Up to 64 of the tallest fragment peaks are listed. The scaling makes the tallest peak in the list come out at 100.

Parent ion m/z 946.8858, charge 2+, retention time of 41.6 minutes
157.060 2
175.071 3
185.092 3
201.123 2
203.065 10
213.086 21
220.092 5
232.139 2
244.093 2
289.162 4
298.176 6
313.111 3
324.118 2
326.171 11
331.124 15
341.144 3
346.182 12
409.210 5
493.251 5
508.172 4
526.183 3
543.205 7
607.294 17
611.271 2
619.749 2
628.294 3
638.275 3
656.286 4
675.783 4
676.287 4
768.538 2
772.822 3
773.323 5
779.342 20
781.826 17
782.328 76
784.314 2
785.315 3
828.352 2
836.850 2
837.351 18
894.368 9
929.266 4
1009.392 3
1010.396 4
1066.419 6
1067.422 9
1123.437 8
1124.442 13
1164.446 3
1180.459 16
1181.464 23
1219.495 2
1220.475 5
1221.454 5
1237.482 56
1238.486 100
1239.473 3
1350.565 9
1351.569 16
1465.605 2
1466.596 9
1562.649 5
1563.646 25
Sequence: SDQPDIGGGGDDGDNFGGGR
Conf.: confident, 99%
Modifications: none
Formula: C74H109N25O34
Error: +0.1 ppm
Matched intensity: 48%
Bonds covered: 15 of 19
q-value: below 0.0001
From protein: Retention in endoplasmic reticulum protein 1 (KIW84_057145, A0A9D5ANF8)
Organism: Pisum sativum
Neutral mass: 1891.757 Da
Interpreted peaks:
* 1237.482 = y14
* 1181.464 = y13 isotope
* 213.086 = int PD
* 779.342 = y8
* 781.826 = y17 2+
* 607.294 = y6
* 1180.459 = y13
* 331.124 = b3
* 346.182 = y4
* 326.171 = int PDI
* 203.065 = b2
* 894.368 = y9
* 1350.565 = y15
* 1123.437 = y12
* 543.205 = b5
* 1066.419 = y11
* 1562.649 = y17
* 493.251 = y5
* 1010.396 = y10 isotope
* 676.287 = y15 2+ isotope
* 656.286 = b6
* 675.783 = y15 2+
* 289.162 = y3
* 1009.392 = y10
* 341.144 = int DQP
* 175.071 = a2
* 313.111 = b3-H2O
* 638.275 = b6-H2O
* 772.822 = y17-H2O 2+
* 185.092 = int PD-CO
* 628.294 = a6
* 836.850 = y18-H2O 2+
* 232.139 = y2
* 244.093 = int DQ

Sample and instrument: The sample is from Lathyrus oleraceus. Sample details: material: chloroplast membrane fraction; extract: sucrose gradient membrane fraction, in-gel tryptic digest. Enzyme: trypsin. MS used: Orbitrap Eclipse.